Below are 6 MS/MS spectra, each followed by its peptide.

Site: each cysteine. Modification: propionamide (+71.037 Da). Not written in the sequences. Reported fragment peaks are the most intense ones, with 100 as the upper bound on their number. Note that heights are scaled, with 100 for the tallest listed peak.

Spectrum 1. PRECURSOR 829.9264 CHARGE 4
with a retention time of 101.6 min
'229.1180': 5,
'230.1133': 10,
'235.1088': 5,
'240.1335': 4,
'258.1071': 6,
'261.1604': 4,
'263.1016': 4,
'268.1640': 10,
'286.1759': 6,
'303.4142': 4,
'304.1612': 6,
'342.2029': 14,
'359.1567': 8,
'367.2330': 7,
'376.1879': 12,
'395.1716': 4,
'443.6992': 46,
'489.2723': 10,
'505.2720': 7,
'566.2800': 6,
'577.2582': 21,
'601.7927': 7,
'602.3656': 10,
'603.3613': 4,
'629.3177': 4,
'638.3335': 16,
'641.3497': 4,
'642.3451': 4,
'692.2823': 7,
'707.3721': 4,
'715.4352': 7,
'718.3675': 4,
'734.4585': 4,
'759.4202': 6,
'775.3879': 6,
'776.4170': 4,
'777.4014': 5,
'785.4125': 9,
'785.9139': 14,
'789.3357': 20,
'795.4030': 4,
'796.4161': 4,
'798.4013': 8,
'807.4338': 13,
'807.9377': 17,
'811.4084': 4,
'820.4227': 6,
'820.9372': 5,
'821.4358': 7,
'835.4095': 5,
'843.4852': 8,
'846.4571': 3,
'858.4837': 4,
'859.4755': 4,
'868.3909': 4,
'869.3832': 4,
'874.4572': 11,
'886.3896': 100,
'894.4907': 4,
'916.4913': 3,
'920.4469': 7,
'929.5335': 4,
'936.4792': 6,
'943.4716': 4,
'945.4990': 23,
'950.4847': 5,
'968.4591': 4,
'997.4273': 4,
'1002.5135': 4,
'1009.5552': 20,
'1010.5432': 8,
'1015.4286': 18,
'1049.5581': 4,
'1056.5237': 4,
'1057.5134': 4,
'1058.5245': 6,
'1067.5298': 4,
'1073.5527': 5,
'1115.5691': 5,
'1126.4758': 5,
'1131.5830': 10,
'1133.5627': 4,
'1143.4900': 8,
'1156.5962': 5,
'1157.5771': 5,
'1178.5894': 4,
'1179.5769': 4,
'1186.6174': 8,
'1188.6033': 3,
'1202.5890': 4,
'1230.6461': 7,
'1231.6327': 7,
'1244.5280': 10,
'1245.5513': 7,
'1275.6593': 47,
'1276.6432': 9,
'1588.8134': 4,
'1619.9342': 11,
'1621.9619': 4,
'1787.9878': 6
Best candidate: LLDFLLQPPHLQAMVAWVTQEPPDSGEER, 99%
Modifications: none | Molecular formula: C150H230N38O45S | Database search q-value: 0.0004 | Neutral mass: 3315.676 Da | Order not shown by the fragments: L1-D3, P8-A16, W17-V18, S25-E27, E28-R29
Matched peaks: y2 304.1612, b3 342.2029, int TQE 359.1567, int LDF 376.1879, y7²⁺ 395.1716, y8²⁺ 443.6992, b4 489.2723, y5 577.2582, y6 692.2823, b6 715.4352, y7 789.3357, b7 843.4852, y8-H2O 868.3909, y8 886.3896, b16²⁺ 894.4907, y25³⁺ 943.4716, y9-H2O 997.4273, y9 1015.4286, y10-NH3 1126.4758, y10 1143.4900, y11 1244.5280, b16 1787.9878

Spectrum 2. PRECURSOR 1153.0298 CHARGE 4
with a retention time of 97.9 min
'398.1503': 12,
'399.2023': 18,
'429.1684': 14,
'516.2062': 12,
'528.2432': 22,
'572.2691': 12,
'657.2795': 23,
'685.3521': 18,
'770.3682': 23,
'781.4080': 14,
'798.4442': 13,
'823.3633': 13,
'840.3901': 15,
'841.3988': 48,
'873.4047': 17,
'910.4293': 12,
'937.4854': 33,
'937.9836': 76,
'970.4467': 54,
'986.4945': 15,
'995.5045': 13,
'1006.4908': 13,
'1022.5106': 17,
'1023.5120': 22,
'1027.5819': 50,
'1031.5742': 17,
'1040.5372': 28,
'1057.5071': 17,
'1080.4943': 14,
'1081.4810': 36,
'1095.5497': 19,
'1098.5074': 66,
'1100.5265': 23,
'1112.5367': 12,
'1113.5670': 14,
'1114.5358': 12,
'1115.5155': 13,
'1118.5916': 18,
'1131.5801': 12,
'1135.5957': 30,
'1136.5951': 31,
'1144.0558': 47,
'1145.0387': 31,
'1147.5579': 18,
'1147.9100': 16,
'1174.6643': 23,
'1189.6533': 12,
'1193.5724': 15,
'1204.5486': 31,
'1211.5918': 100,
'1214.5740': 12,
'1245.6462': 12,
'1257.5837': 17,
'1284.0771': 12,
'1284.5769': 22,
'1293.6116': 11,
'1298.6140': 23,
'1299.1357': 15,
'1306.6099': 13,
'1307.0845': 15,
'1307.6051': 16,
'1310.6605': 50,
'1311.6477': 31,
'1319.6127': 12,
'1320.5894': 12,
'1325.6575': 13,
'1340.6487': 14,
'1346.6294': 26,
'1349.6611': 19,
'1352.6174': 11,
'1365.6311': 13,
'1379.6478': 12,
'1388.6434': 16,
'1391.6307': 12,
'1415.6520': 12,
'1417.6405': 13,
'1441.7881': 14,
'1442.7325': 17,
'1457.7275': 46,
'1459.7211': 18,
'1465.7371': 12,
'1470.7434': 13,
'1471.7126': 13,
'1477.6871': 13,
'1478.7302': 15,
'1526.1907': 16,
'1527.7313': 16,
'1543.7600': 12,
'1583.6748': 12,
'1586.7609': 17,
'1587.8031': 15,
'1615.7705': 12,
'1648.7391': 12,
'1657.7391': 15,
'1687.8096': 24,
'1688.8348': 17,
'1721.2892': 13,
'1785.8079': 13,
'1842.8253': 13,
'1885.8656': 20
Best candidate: ANQDSGPGLSLEEFIAFEHPEEVDYM[Oxidation]TEFVIQEALEEHDK, 90%
Modifications: oxidation on M26 | Molecular formula: C203H298N48O73S | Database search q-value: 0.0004 | Neutral mass: 4608.090 Da | Order not shown by the fragments: A1-D4, G6-L9, S10-I15, A16-E18, P20-D24, Y25-M26, H38-K40
Matched peaks: y3 399.2023, b4 429.1684, b5 516.2062, y4 528.2432, y5 657.2795, y6 770.3682, b9-NH3 823.3633, b9 840.3901, y7 841.3988, y8 970.4467, b11-H2O 1022.5106, y9-H2O 1080.4943, y9-NH3 1081.4810, y9 1098.5074, y10-H2O 1193.5724, y10 1211.5918, y21²⁺ 1284.0771, y21²⁺+i 1284.5769, y11-NH3 1293.6116, b24²⁺ 1306.6099, y11 1310.6605, y22²⁺ 1352.6174, y12 1457.7275, y25²⁺ 1526.1907, y13 1586.7609, y14 1687.8096

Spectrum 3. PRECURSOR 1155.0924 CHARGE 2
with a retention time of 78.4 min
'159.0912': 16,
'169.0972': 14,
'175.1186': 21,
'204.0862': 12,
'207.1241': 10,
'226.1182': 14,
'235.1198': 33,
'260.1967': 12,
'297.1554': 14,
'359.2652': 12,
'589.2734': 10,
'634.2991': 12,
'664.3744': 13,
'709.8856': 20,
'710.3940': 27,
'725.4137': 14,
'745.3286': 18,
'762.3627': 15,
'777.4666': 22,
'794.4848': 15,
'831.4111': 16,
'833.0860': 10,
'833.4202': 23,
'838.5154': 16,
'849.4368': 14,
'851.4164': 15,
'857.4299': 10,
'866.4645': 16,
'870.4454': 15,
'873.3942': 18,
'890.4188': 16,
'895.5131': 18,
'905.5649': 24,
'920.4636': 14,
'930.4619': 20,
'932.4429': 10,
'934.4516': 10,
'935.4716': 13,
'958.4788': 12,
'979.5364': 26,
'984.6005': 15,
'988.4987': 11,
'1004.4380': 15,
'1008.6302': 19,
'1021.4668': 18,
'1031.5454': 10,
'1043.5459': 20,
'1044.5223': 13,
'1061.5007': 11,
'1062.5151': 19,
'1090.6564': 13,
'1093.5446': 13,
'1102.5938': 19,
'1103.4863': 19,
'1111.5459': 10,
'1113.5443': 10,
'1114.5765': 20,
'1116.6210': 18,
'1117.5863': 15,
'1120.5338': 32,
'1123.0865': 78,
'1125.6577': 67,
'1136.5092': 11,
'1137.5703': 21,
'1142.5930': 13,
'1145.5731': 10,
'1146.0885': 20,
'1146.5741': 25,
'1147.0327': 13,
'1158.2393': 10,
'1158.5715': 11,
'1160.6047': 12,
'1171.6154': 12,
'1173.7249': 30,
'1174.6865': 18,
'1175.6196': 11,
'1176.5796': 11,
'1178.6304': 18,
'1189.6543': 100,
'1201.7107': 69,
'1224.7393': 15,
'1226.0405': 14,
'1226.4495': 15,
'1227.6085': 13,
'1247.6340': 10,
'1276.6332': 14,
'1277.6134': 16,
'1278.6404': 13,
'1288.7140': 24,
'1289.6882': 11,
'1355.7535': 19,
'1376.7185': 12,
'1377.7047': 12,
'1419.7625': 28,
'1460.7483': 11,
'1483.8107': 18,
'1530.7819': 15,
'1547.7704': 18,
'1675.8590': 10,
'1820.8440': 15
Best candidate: LGYWNQQMVPIKEM[Oxidation]TDVLK, 99%
Modifications: oxidation on M14 | Molecular formula: C104H165N25O30S2 | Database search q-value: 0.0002 | Neutral mass: 2308.170 Da | Order not shown by the fragments: L1-Y3, W4-N5, P10-K12, E13-D16, L18-K19
Matched peaks: immonium W 159.0912, y2 260.1967, y3 359.2652, b5 634.2991, y12²⁺ 710.3940, b6-NH3 745.3286, b6 762.3627, y7-H2O 833.4202, y7 851.4164, b7-NH3 873.3942, b7 890.4188, y16²⁺ 988.4987, b8-NH3 1004.4380, b8 1021.4668, y17-NH3²⁺ 1061.5007, b9-NH3 1103.4863, b9 1120.5338, precursor-CH4SO²⁺ 1123.0865, y10-CH4SO 1125.6577, precursor-H2O²⁺ 1146.0885, precursor-NH3²⁺ 1146.5741, y10 1189.6543, y11 1288.7140, y12 1419.7625, y13-NH3 1530.7819, y14 1675.8590

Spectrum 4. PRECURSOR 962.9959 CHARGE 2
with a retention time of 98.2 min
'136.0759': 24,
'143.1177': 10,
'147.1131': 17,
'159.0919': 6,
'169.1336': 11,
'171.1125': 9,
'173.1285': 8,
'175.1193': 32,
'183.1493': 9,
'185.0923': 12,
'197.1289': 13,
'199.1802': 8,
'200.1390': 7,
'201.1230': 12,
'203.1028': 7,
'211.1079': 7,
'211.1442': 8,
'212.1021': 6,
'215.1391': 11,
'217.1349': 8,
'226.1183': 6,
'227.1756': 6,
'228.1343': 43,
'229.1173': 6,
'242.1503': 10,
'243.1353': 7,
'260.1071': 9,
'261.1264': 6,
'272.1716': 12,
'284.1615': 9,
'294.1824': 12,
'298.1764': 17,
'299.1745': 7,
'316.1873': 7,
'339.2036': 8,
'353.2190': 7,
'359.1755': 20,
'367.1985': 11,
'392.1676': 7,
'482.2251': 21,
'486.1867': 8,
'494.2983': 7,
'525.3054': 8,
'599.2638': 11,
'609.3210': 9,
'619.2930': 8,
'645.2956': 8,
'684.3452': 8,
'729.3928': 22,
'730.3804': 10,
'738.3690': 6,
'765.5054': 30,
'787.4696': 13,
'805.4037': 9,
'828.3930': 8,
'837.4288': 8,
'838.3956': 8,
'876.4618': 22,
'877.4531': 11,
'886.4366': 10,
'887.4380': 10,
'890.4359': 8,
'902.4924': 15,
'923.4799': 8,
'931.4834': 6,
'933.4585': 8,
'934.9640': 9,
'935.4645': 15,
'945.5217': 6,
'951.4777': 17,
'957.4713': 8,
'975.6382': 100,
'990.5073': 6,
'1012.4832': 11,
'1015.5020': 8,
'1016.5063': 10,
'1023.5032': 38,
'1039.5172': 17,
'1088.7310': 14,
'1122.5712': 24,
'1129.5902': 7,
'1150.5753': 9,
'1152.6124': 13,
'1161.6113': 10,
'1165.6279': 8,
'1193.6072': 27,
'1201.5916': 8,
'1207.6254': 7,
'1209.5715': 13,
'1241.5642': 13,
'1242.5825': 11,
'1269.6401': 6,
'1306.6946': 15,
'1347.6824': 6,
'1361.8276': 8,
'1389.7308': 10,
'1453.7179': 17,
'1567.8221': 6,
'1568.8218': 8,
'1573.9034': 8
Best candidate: VQMIM[Oxidation]LAVGEVEDSIFK, 99%
Modifications: oxidation on M5 | Molecular formula: C85H141N19O27S2 | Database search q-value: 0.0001 | Neutral mass: 1923.977 Da | Order not shown by the fragments: V1-Q2, G9-E10, S14-I15
Matched peaks: y1 147.1131, a2 200.1390, b2-NH3 211.1079, b2 228.1343, y2 294.1824, b3 359.1755, int MIM[Oxidation] 392.1676, y4 494.2983, y5 609.3210, b5 619.2930, y6 738.3690, y7 837.4288, b8 902.4924, y9 1023.5032, y10 1122.5712, y11 1193.6072, y12 1306.6946, y13-CH4SO 1389.7308, y13 1453.7179

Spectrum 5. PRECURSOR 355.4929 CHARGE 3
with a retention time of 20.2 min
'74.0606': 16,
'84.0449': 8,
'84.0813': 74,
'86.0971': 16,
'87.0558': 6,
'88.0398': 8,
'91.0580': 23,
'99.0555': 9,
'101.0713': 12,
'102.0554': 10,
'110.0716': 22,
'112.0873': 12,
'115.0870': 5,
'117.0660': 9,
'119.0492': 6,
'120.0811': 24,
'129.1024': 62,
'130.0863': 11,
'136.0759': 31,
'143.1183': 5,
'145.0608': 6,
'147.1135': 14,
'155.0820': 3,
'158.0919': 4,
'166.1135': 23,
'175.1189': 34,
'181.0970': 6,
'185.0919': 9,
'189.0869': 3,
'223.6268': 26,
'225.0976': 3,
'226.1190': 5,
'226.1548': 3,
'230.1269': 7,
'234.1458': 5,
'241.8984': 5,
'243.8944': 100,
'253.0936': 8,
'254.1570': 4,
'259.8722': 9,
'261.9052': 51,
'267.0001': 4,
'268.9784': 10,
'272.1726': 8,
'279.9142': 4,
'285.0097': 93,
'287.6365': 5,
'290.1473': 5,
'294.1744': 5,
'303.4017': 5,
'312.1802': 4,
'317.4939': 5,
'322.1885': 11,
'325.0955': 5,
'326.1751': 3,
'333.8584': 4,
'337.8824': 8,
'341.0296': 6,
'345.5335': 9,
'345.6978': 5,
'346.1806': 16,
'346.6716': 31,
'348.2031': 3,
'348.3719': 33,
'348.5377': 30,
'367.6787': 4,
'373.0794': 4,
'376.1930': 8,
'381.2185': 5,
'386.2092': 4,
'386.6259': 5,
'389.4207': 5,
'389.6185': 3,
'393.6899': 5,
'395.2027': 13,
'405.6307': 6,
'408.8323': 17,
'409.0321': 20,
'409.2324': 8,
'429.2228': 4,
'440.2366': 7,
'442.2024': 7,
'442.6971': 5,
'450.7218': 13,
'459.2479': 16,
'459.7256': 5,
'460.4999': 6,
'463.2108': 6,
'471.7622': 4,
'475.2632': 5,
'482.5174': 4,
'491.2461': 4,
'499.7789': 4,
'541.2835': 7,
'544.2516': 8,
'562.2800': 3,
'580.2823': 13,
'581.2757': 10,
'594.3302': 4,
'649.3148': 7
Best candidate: YDHSVSNDK, 90%
Modifications: none | Molecular formula: C44H65N13O18 | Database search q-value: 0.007 | Neutral mass: 1063.457 Da | Order not shown by the fragments: Y1-D2, S6-D8
Matched peaks: y1²⁺ 74.0606, immonium K-NH3 84.0813, immonium N 87.0558, immonium D 88.0398, immonium H 110.0716, y1-H2O 129.1024, y1-NH3 130.0863, immonium Y 136.0759, y1 147.1135, y7²⁺ 393.6899, y8-H2O²⁺ 442.2024, y8-NH3²⁺ 442.6971, y4 463.2108, y5 562.2800, y6 649.3148

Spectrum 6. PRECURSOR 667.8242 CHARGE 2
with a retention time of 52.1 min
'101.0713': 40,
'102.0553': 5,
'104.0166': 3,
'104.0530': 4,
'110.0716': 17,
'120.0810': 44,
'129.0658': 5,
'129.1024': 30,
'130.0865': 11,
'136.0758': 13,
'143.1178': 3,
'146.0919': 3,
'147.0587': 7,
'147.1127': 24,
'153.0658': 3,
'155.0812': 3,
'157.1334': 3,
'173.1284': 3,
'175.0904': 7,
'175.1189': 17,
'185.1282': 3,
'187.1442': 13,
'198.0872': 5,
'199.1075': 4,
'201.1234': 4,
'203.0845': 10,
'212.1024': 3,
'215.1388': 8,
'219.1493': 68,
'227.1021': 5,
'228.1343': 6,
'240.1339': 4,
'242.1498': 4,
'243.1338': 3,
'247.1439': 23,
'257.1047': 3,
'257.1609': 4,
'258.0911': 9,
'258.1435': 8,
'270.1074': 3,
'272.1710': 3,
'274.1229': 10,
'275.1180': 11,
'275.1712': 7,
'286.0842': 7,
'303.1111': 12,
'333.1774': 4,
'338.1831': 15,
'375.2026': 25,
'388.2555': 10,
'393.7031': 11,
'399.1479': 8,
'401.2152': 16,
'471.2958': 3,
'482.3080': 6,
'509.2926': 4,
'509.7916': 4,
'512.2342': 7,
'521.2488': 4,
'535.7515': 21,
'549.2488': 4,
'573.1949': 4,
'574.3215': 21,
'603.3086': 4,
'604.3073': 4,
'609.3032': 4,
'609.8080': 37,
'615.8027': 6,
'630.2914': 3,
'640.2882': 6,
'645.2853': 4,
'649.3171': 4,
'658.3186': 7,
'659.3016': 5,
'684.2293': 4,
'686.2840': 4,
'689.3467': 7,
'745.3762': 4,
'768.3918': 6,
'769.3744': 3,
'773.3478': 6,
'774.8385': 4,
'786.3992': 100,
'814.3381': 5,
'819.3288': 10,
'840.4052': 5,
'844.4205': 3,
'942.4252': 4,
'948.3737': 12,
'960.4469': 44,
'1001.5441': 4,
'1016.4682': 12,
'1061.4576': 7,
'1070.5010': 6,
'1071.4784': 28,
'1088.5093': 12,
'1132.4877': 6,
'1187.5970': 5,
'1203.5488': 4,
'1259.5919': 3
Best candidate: FVQCPDGELQK, 99%
Modifications: only the fixed ones | Molecular formula: C58H91N15O19S | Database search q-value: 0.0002 | Neutral mass: 1333.634 Da | Order not shown by the fragments: F1-V2, G7-E8
Matched peaks: immonium Q 101.0713, immonium E 102.0553, immonium F 120.0810, y1-H2O 129.1024, y1-NH3 130.0865, y1 147.1127, int EL-CO 215.1388, a2 219.1493, int VQ 228.1343, int LQ 242.1498, int EL 243.1338, b2 247.1439, y2-H2O 257.1609, y2-NH3 258.1435, int PDG 270.1074, int QC-CO 275.1180, y2 275.1712, int QC 303.1111, b3 375.2026, y3 388.2555, y7²⁺ 393.7031, int PDGE 399.1479, int PDGEL 512.2342, y9-H2O²⁺ 535.7515, b4 549.2488, y5 574.3215, y6 689.3467, y7-H2O 768.3918, y7-NH3 769.3744, y7 786.3992, y8 960.4469, y9-H2O 1070.5010, y9-NH3 1071.4784, y9 1088.5093

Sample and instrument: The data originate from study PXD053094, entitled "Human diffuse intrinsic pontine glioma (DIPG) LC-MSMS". The analysed material came from Homo sapiens. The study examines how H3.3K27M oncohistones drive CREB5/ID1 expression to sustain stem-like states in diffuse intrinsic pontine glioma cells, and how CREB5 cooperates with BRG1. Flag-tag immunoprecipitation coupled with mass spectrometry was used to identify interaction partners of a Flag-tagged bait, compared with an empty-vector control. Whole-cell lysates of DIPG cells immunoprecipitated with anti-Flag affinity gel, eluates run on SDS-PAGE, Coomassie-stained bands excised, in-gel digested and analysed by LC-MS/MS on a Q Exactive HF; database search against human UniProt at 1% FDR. The protease here was trypsin. Spectra were acquired by HCD fragmentation; the instrument was Q Exactive HF.